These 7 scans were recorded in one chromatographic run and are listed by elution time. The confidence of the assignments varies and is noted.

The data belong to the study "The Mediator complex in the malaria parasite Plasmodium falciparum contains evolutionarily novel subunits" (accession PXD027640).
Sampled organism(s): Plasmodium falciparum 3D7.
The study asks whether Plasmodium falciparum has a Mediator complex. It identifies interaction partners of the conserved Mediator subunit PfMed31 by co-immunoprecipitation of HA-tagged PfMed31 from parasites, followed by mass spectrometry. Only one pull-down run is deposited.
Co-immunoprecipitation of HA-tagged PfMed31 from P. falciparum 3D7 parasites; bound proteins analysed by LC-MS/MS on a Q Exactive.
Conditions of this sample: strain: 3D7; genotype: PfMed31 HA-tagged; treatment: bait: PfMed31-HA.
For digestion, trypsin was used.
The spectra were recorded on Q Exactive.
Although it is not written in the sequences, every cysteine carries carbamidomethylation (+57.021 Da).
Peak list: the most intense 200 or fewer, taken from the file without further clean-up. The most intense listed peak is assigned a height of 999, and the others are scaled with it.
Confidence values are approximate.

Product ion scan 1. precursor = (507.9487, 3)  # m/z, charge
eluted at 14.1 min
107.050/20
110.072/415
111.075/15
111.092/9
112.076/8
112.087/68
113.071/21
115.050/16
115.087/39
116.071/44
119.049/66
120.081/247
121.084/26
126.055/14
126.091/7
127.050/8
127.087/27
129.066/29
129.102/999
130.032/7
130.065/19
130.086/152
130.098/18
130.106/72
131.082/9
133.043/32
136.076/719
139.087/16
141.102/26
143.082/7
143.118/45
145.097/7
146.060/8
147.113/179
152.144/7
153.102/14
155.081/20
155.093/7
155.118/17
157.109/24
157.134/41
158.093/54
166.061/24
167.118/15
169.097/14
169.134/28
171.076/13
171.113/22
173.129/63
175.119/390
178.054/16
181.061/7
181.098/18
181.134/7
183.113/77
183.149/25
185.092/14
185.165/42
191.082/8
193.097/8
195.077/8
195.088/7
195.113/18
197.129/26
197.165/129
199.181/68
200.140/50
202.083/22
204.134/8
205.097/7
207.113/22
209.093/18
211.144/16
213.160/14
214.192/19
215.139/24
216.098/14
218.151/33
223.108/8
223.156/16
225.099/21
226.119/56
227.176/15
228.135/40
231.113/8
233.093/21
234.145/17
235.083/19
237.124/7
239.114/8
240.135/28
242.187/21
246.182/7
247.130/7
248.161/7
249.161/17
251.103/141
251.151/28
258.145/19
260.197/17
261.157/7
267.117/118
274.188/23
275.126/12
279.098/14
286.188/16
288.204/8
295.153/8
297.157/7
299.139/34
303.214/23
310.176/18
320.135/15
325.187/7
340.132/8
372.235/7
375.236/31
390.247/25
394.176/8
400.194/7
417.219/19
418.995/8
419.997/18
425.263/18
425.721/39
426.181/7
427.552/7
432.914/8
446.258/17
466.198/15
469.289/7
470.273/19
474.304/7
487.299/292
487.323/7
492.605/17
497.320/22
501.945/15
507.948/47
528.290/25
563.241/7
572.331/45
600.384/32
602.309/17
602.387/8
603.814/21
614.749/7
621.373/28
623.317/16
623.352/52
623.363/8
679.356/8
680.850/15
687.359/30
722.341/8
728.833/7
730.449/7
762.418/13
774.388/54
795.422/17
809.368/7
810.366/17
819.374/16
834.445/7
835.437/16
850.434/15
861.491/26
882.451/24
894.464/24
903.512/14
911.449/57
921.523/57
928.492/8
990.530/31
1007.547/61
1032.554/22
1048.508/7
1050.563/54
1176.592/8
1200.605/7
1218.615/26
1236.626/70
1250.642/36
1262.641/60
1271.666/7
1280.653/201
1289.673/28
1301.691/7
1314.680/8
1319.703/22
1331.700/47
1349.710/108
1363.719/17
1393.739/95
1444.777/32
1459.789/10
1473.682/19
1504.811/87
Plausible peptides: {"KITEEVAIIPSKR and a calcium ion in place of two protons (+37.947 Da), position not fixed by the fragments": 0.90}
Peak identities: imm. R-NH3 at 112.09 | y1-H2O at 157.11 | y1-NH3 at 158.09 | y1 at 175.12 | a2 at 214.19 | b2 at 242.19 | y2-NH3 at 286.19 | y2 at 303.21 | b5++ at 320.14 | y3-H2O at 372.24 | y3 at 390.25 | y4-H2O at 469.29 | y4-NH3 at 470.27 | y4 at 487.30 | prec-H2O+++ at 501.95 | prec+++ at 507.95 | y5 at 600.38 | b7 at 809.37 | y9-H2O at 1032.55 | y9 at 1050.56 | y11-H2O at 1262.64 | y11 at 1280.65 | y12 at 1393.74

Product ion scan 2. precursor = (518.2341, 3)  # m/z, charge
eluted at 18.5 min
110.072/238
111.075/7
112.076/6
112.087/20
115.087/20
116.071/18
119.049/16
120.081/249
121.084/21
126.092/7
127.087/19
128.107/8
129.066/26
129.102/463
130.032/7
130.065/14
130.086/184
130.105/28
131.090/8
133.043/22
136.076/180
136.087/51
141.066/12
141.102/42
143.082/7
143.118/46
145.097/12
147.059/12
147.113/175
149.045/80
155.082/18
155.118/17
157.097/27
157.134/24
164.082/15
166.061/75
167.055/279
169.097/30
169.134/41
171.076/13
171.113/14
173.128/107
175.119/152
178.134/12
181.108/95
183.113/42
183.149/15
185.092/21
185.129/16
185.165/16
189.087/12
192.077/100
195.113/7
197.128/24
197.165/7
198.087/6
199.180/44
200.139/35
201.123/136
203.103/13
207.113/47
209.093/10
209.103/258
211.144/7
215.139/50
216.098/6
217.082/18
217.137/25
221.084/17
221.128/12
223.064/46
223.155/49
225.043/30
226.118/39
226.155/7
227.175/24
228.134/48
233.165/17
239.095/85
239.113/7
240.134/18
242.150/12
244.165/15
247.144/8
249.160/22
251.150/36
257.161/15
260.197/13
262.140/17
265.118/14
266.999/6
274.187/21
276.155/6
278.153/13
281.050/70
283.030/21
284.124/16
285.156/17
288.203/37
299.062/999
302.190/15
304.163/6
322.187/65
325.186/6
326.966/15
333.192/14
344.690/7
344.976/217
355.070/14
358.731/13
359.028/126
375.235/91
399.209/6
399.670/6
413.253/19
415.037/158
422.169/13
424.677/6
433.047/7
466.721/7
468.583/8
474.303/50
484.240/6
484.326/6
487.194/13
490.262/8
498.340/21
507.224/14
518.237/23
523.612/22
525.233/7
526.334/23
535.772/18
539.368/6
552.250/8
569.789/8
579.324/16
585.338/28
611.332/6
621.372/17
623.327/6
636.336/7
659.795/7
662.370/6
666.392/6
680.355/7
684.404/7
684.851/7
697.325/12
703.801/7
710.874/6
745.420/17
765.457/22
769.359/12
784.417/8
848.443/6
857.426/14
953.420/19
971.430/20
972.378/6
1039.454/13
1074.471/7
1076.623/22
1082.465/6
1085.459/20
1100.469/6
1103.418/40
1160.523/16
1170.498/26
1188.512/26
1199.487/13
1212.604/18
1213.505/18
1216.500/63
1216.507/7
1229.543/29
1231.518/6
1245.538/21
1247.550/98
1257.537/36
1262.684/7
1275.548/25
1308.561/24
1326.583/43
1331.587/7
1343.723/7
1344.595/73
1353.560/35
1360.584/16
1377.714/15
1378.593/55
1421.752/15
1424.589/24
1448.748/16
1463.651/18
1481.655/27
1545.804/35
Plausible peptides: {"AHIMEVQINGGSMK, carrying a calcium ion in place of two protons (+37.947 Da) at an undetermined site": 0.40}
Peak identities: imm. H at 110.07 | imm. H M+1 at 111.08 | y1-H2O at 129.10 | y1-NH3 at 130.09 | y1-NH3 M+1 at 131.09 | y1 at 147.11 | a2 at 181.11 | b2 at 209.10 | y2 at 278.15 | b3 at 322.19 | prec+++ at 518.24 | b13++ at 703.80 | b9 at 1074.47 | y10-H2O at 1082.47 | y10 at 1100.47 | a11 at 1160.52 | b11-H2O at 1170.50 | b11 at 1188.51 | y11-H2O at 1213.51 | y11 at 1231.52 | a12 at 1247.55 | b12-H2O at 1257.54 | b12 at 1275.55 | y12-H2O at 1326.58 | y12 at 1344.60 | y13-H2O at 1463.65 | y13 at 1481.66

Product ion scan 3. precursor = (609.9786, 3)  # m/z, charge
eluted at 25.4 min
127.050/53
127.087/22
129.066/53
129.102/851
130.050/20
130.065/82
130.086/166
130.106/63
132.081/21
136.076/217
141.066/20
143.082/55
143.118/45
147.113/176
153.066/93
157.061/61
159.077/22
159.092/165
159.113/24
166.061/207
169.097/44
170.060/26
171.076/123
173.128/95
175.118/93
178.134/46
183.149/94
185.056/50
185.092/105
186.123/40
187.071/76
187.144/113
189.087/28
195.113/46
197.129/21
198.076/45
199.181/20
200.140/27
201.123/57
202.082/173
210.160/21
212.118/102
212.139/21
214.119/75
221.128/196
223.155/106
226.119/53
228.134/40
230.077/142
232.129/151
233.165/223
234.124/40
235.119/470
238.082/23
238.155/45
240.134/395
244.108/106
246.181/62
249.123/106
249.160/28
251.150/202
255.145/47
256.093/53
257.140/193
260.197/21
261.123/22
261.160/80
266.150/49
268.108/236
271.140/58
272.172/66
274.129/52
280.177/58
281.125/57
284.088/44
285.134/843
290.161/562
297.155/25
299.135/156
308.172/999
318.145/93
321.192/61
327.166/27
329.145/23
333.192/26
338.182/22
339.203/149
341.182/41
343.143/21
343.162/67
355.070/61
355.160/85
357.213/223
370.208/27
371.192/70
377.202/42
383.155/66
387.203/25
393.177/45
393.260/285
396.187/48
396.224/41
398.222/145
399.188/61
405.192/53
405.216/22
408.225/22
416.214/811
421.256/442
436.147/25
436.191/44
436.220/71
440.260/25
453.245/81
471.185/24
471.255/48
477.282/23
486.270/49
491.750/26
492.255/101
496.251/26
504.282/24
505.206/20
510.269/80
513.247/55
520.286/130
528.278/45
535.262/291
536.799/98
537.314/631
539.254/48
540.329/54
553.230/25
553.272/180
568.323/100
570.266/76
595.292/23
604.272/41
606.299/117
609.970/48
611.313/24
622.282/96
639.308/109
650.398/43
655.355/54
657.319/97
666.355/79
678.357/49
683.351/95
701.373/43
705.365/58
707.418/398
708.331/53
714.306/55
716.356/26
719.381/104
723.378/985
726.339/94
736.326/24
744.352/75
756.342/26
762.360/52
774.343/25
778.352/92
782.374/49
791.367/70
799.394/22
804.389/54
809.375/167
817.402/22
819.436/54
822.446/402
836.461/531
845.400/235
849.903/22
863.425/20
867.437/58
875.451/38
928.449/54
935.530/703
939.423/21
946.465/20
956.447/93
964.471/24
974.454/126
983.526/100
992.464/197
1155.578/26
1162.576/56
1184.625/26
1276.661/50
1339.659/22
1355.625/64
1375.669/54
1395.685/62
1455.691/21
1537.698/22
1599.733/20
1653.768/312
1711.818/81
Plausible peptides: {"EKVNGESTFIGIHPSNV": 0.99}
Error: -1.3 ppm
Bonds covered: 12 of 16
Order not fixed by the main ion series: E1-V3, P14-S15, N16-V17
Peak identities: y2-H2O at 214.12 | y2 at 232.13 | b2-H2O at 240.13 | int(VNG) at 271.14 | int(PSN-H2O) at 281.13 | int(PSN) at 299.14 | int(GIH) at 308.17 | b3-H2O at 339.20 | b3 at 357.21 | y4-NH3 at 399.19 | y4 at 416.21 | int(IGIH) at 421.26 | int(HPSN) at 436.19 | b4-H2O at 453.25 | b4 at 471.26 | b5-H2O at 510.27 | b5 at 528.28 | y5-H2O at 535.26 | y5 at 553.27 | b6-H2O at 639.31 | b6 at 657.32 | y6 at 666.36 | y7-H2O at 705.37 | a7 at 716.36 | y7 at 723.38 | b7-H2O at 726.34 | b7 at 744.35 | a8 at 817.40 | y8-NH3 at 819.44 | y8 at 836.46 | b8 at 845.40 | a9 at 964.47 | b9-H2O at 974.45 | y9 at 983.53 | b9 at 992.46 | b11 at 1162.58 | y13-H2O at 1339.66 | b13-NH3 at 1395.69

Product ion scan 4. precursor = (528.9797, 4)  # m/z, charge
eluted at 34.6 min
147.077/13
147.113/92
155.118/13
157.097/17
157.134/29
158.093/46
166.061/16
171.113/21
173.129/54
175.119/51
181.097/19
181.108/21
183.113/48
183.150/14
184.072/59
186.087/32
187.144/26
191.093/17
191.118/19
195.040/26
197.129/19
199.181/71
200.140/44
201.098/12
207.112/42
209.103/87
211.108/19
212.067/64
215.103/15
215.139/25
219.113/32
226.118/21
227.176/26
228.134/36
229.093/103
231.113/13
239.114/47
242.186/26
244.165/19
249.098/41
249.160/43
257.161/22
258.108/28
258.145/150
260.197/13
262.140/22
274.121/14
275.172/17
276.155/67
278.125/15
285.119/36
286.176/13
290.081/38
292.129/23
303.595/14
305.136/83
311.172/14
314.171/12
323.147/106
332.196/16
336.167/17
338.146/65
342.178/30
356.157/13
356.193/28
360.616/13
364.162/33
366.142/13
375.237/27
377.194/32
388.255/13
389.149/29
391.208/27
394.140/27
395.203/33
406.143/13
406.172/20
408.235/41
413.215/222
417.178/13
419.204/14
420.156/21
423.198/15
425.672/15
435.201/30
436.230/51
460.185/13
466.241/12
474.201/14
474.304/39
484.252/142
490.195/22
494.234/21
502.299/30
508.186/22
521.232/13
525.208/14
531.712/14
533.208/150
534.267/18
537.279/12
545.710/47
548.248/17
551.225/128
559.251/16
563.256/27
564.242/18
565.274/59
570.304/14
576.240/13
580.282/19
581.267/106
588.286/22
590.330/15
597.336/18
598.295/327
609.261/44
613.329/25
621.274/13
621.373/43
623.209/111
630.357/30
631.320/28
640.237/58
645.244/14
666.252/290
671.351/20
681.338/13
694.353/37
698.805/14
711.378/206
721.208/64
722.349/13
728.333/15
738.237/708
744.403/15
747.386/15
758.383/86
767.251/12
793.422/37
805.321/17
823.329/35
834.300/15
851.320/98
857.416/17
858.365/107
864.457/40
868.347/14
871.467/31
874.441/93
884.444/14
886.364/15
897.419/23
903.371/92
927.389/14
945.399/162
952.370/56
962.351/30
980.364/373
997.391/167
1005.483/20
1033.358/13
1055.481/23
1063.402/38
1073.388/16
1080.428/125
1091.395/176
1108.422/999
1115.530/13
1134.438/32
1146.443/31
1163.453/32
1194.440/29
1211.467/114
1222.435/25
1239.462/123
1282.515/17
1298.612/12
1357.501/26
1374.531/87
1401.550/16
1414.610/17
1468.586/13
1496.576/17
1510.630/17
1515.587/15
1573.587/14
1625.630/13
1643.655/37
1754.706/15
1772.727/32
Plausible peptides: {"NNIGADDIEQMYLNAHEK + a calcium ion in place of two protons (+37.947 Da) (site open)": 0.90}
Peak identities: y1 at 147.11 | int(NA-CO) at 158.09 | int(IG) at 171.11 | int(AH-CO) at 181.11 | int(NA) at 186.09 | int(NI-CO) at 200.14 | a2 at 201.10 | y3++ at 207.11 | int(AH) at 209.10 | b2-NH3 at 212.07 | int(NI) at 228.13 | b2 at 229.09 | int(EQ) at 258.11 | y2-H2O at 258.15 | y2 at 276.16 | int(NAH) at 323.15 | int(AHE) at 338.15 | b3 at 342.18 | y6++ at 356.19 | int(EQM) at 389.15 | y3-H2O at 395.20 | y3 at 413.22 | int(LNAH) at 436.23 | y4-H2O at 466.24 | y4 at 484.25 | y5-H2O at 580.28 | y5-NH3 at 581.27 | y5 at 598.30 | b6 at 623.21 | y6-NH3 at 694.35 | y6 at 711.38 | b7-NH3 at 721.21 | b7 at 738.24 | a8 at 823.33 | b8-NH3 at 834.30 | b8 at 851.32 | y7-NH3 at 857.42 | y7 at 874.44 | y15++ at 886.36 | a9 at 952.37 | b9-H2O at 962.35 | b9 at 980.36 | y8 at 1005.48 | a10 at 1080.43 | b10-NH3 at 1091.40 | b10 at 1108.42 | y9-H2O at 1115.53 | a11 at 1211.47 | b11-NH3 at 1222.44 | b11 at 1239.46 | y13 at 1643.66 | y15-NH3 at 1754.71

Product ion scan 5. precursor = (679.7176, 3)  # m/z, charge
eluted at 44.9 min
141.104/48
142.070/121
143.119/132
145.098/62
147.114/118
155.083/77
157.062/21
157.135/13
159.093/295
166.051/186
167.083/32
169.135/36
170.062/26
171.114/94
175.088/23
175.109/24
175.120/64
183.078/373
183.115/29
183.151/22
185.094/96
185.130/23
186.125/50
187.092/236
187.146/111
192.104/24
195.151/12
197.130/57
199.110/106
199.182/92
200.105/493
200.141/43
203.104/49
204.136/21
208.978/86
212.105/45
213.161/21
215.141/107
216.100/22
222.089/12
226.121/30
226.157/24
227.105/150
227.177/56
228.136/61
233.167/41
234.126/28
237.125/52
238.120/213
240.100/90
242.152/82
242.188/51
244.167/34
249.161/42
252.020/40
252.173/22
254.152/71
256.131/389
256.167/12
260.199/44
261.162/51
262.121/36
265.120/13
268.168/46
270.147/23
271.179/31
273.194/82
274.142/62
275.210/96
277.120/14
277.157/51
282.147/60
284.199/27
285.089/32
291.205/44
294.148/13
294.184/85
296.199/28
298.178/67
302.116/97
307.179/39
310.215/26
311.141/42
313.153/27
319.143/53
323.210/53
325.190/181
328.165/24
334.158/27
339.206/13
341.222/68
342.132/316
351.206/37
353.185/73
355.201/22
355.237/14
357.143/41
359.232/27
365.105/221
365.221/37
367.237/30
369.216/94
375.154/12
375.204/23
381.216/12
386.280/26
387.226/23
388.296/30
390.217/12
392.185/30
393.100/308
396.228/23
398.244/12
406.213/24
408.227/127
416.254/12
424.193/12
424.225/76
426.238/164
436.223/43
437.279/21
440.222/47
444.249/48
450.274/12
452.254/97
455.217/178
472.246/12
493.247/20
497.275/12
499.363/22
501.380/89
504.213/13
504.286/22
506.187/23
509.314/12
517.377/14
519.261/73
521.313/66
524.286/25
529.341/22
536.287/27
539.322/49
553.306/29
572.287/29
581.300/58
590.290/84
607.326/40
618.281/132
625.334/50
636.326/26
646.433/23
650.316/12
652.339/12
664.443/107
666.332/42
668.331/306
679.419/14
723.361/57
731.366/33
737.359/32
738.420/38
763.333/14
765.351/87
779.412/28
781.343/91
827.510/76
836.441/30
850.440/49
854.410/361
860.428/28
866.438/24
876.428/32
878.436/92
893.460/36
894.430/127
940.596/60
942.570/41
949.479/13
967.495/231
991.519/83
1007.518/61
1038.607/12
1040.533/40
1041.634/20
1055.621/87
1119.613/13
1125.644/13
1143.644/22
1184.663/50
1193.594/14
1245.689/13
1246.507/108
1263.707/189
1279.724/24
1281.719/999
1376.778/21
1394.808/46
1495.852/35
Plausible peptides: unassigned

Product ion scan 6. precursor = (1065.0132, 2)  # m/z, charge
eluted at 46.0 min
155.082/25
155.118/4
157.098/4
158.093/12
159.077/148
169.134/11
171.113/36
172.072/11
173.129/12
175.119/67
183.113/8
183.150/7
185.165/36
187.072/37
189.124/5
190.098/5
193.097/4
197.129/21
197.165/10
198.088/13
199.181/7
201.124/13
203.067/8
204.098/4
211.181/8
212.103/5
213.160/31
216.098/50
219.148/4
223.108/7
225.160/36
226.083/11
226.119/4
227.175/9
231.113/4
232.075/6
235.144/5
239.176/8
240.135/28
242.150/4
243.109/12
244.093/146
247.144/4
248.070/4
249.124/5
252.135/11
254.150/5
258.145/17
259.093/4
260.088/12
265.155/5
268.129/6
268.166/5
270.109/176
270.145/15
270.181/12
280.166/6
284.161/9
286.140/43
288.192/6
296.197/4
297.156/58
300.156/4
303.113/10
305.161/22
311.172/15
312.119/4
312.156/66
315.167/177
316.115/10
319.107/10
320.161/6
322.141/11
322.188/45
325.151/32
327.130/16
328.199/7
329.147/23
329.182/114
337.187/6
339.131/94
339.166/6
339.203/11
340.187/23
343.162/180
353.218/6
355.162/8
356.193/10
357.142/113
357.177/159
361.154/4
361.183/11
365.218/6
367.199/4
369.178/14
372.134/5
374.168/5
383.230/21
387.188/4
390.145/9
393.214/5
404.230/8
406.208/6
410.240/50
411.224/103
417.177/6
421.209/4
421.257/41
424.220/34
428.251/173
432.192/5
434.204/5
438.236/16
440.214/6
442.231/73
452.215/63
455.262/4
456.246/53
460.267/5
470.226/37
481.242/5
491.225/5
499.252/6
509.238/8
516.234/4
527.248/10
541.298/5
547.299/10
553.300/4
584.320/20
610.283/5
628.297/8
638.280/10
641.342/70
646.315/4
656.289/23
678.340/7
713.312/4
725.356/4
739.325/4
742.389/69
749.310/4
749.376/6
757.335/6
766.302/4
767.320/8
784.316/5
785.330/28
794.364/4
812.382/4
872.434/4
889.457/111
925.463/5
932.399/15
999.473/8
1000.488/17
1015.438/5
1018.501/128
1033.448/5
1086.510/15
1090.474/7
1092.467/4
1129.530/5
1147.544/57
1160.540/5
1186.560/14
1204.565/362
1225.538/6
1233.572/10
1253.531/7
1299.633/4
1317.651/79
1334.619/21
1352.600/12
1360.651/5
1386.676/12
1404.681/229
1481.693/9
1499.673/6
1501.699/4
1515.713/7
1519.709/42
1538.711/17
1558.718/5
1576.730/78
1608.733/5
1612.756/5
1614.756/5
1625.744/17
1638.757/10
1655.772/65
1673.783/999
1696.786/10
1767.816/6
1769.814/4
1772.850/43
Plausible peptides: {"IGN(+0.98)AVPGDSIGEEFTGYVFR": 0.99}
Error: +0.3 ppm
Bonds covered: 18 of 19
Order not fixed by the main ion series: I1-G2
Peak identities: int(PG) at 155.08 | y1-NH3 at 158.09 | int(TG) at 159.08 | int(VP-CO) at 169.13 | b2 at 171.11 | int(SI-CO) at 173.13 | y1 at 175.12 | int(SI-H2O) at 183.11 | int(N(+0.98)A) at 187.07 | int(VP) at 197.13 | int(SI) at 201.12 | int(DS) at 203.07 | int(VF-CO) at 219.15 | int(FT-H2O) at 231.11 | int(GN(+0.98)A) at 244.09 | int(VF) at 247.14 | int(FT) at 249.12 | int(VPG) at 254.15 | a3 at 258.15 | int(EE) at 259.09 | int(GDS) at 260.09 | b3-H2O at 268.13 | int(AVP) at 268.17 | int(PGD) at 270.11 | b3 at 286.14 | int(IGE) at 300.16 | y2-NH3 at 305.16 | int(GEE) at 316.12 | int(GYV) at 320.16 | int(TGY) at 322.14 | y2 at 322.19 | a4 at 329.18 | b4-H2O at 339.17 | int(GN(+0.98)AV) at 343.16 | int(PGDS) at 357.14 | b4 at 357.18 | int(VPGD) at 369.18 | int(SIGE) at 387.19 | y3-NH3 at 404.23 | int(TGYV) at 421.21 | y3 at 421.26 | a5 at 428.25 | b5-H2O at 438.24 | b5 at 456.25 | int(PGDSI) at 470.23 | int(PGDSIG) at 527.25 | b6 at 553.30 | y4 at 584.32 | y5 at 641.34 | y6 at 742.39 | b9-H2O at 794.36 | b9 at 812.38 | y7-NH3 at 872.43 | y7 at 889.46 | b10 at 925.46 | y19-H2O++ at 999.47 | y8-H2O at 1000.49 | y8 at 1018.50 | y9-H2O at 1129.53 | y9 at 1147.54 | y10-H2O at 1186.56 | y10 at 1204.57 | y11-H2O at 1299.63 | y11 at 1317.65 | y12-H2O at 1386.68 | y12 at 1404.68 | y13-H2O at 1501.70 | y13 at 1519.71 | y14-H2O at 1558.72 | y14 at 1576.73 | y15-H2O at 1655.77 | y15 at 1673.78 | y16 at 1772.85

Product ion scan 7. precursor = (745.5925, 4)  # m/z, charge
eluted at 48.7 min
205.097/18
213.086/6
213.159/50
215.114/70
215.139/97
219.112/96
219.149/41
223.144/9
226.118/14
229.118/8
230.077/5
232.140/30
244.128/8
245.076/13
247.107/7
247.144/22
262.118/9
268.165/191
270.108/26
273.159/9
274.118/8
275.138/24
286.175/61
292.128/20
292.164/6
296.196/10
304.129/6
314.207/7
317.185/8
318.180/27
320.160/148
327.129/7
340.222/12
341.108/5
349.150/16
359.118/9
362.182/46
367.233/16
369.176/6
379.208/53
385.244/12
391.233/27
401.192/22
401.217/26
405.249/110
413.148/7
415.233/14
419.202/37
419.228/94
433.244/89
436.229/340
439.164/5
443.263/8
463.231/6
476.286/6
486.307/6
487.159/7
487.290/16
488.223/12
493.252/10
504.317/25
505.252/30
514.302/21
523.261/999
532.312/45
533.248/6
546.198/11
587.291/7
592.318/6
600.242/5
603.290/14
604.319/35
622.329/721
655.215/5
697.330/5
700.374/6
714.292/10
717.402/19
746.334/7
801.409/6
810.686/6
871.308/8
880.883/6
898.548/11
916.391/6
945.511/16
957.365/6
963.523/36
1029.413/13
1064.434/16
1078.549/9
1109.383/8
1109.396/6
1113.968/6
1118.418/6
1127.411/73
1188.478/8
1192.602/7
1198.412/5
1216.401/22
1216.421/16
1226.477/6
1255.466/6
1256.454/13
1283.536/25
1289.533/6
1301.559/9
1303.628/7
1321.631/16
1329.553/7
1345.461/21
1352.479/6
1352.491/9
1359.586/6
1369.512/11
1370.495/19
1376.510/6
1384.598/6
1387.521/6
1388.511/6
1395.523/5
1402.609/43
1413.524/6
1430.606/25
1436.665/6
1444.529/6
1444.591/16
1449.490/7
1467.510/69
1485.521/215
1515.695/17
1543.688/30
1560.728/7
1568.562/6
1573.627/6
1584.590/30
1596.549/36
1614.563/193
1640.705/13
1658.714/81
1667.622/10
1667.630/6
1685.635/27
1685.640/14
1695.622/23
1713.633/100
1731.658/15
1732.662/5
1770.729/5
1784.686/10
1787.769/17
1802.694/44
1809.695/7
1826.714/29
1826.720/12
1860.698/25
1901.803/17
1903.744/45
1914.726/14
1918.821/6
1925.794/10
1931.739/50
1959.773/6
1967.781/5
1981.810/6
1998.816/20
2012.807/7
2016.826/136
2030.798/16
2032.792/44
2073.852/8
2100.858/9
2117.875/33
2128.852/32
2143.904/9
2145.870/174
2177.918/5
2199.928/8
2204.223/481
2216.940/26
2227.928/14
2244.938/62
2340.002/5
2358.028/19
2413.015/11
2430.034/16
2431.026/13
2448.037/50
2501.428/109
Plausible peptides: {"ITAFVPGDGCLNFIDENDEVLVSGFGR + a calcium ion in place of two protons (+37.947 Da) (site open)": 0.90}
Peak identities: int(GF) at 205.10 | int(VL) at 213.16 | y2-NH3 at 215.11 | b2 at 215.14 | int(AF) at 219.11 | int(FV-CO) at 219.15 | int(VSG-H2O) at 226.12 | int(ID) at 229.12 | int(ND) at 230.08 | y2 at 232.14 | int(VSG) at 244.13 | int(DE) at 245.08 | int(FV) at 247.14 | int(NF) at 262.12 | b3-H2O at 268.17 | int(SGF-H2O) at 274.12 | b3 at 286.18 | int(SGF) at 292.13 | int(AFV) at 318.18 | int(TAF) at 320.16 | int(DEN-H2O) at 341.11 | int(SGFG) at 349.15 | int(DEN) at 359.12 | y3-NH3 at 362.18 | y3 at 379.21 | int(FVPG) at 401.22 | a4 at 405.25 | b4-H2O at 415.23 | y4-NH3 at 419.20 | int(TAFV) at 419.23 | b4 at 433.24 | y4 at 436.23 | a5 at 504.32 | y5-H2O at 505.25 | b5-H2O at 514.30 | y5 at 523.26 | b5 at 532.31 | y6-H2O at 604.32 | y6 at 622.33 | y7-H2O at 717.40 | y9-H2O at 945.51 | y9 at 963.52 | y10 at 1078.55 | y11 at 1192.60 | b12 at 1283.54 | y12-H2O at 1303.63 | y12 at 1321.63 | a13 at 1402.61 | b13 at 1430.61 | y13 at 1436.67 | a14 at 1515.70 | b14 at 1543.69 | b15-H2O at 1640.71 | b15 at 1658.71 | b16-NH3 at 1770.73 | b16 at 1787.77 | b17 at 1901.80 | b18-H2O at 1998.82 | b18 at 2016.83 | a19 at 2117.88 | b19-NH3 at 2128.85 | b19 at 2145.87 | a20 at 2216.94 | b20-NH3 at 2227.93 | b20 at 2244.94 | b21-H2O at 2340.00 | b21 at 2358.03 | y22-H2O at 2430.03 | y22-H2O M+1 at 2431.03 | y22 at 2448.04